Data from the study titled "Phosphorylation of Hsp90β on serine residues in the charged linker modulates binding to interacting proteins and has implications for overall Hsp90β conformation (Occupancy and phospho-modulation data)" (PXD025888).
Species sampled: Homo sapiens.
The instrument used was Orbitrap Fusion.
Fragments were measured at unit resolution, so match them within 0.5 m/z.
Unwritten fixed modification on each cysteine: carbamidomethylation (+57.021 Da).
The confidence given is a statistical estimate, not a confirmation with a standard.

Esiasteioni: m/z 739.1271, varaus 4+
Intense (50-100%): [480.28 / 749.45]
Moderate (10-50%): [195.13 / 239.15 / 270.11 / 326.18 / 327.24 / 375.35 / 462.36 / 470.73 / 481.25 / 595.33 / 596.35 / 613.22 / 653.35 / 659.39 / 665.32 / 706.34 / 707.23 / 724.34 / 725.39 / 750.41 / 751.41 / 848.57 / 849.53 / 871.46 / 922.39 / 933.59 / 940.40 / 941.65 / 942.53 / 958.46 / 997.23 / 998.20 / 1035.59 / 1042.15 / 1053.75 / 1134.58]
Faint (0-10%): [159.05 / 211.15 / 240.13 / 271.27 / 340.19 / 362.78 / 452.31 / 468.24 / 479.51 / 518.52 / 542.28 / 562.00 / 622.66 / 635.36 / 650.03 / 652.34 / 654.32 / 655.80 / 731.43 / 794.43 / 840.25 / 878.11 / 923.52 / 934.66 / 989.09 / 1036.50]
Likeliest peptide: THTQGQAFSLSVFHHWQIVPGDPLDK[Label:13C(6)15N(2)]
Confidence: 99%
Could also be: none close
Formula: C129[13C]6H197N35[15N]2O38
Theoretical neutral mass: 2952.4762 Da
Error: +1.0 ppm
Intensity explained: 64%
Taxon: Homo sapiens
Measured neutral mass: 2952.479 Da
Peaks accounted for:
imm W	159.05
a2	211.15
b2	239.15
y2	270.11
b3	340.19
b7++	362.78
y7++	375.35
b4	468.24
y4	480.28
y4 iso1	481.25
y5	595.33
y5 iso1	596.35
b6-H2O or y6-NH3	635.36
y6	652.34
b6	653.35
b6 iso1	654.32
b7-H2O	706.34
b7	724.34
b7 iso1	725.39
y7-H2O	731.43
y7	749.45
y7 iso1	750.41
y8	848.57
b8	871.46
b9-H2O	940.40
b9	958.46
b17++	997.23
y18++	1042.15
b18++	1053.75